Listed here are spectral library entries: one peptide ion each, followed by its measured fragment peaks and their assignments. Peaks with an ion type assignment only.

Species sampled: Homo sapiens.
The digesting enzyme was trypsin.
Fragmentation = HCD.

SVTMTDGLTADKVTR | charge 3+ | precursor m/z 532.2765
104.053 2 M immonium
159.113 100 a2
175.119 4 y1
187.072 2 internal AD
187.108 29 b2
201.124 2 internal VT
205.100 21 internal TM-CO
217.082 2 internal TD
233.095 10 internal TM
270.146 2 b3-H2O
274.103 4 internal TDG
276.167 2 y2
288.155 5 b3
375.235 5 y3
395.724 2 y7 2+
480.778 12 y9 2+
503.328 7 y4
526.265 2 precursor-H2O 3+
538.292 7 y10 2+
579.807 5 y11-H2O 2+
588.813 32 y11 2+
618.354 5 y5
645.330 2 y12-H2O 2+
654.336 15 y12 2+
689.396 8 y6
695.857 7 y13-H2O 2+
704.858 43 y13 2+
790.439 16 y7
903.521 2 y8
960.545 7 y9
1075.564 6 y10
1176.611 9 y11
Conf.: 0.99

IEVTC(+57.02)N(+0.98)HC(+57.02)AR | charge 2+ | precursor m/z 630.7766
110.072 9 H immonium
173.129 2 internal VT-CO
175.119 14 y1
201.124 9 internal VT
215.139 40 a2
243.134 100 b2
246.156 4 y2
342.202 16 b3
406.185 15 y3
409.657 8 y6 2+
443.249 9 b4
460.180 28 y7 2+
500.708 13 y8-H2O 2+
509.713 49 y8 2+
543.245 44 y4
565.228 16 y9-H2O 2+
574.235 19 y9 2+
621.771 15 precursor-H2O 2+
658.273 29 y5
818.305 27 y6
919.351 49 y7
1018.416 41 y8
1147.454 5 y9
Conf.: 0.99